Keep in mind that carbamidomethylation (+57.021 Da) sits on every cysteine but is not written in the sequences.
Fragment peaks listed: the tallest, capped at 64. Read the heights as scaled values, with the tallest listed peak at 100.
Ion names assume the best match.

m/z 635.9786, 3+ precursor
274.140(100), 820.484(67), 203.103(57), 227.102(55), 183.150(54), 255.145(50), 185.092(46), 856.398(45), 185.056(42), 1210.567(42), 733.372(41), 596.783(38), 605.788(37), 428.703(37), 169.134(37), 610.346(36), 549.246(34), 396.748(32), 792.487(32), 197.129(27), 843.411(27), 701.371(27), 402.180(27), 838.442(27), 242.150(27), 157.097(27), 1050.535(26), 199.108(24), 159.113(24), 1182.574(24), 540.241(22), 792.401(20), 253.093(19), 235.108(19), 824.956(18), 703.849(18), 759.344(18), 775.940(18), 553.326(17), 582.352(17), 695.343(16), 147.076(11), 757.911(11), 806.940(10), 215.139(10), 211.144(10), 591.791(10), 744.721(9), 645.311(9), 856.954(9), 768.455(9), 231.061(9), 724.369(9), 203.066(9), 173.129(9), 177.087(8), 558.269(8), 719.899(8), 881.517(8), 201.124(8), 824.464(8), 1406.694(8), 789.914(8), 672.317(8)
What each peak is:
255.145 y2 +HV
402.180 y3 +M(+15.99)
558.269 y5 +GV
672.317 y6 +N
759.344 y7 +S
856.398 y8 +P
428.703 y8++
733.372 y13++
789.914 y14++ +I
838.442 y15++ +P
231.061 b2 +DD
1050.535 b9
695.343 y7-CH4SO
792.401 y8-CH4SO
701.371 y13-CH4SO++
724.369 y13-H2O++
757.911 y14-CH4SO++
203.066 a2
553.326 internal PIWR
610.346 internal PIWRG
Interpretation: DDPIWRGPLPSNGVM(+15.99)HV
Match probability: 99%
Not ruled out: -
Mods: oxidation on M15
Species: Mus musculus
Observed mass: 1904.914 Da

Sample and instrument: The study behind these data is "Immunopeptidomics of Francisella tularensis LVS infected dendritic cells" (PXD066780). Digestion enzyme: none used. Instrument: Q Exactive.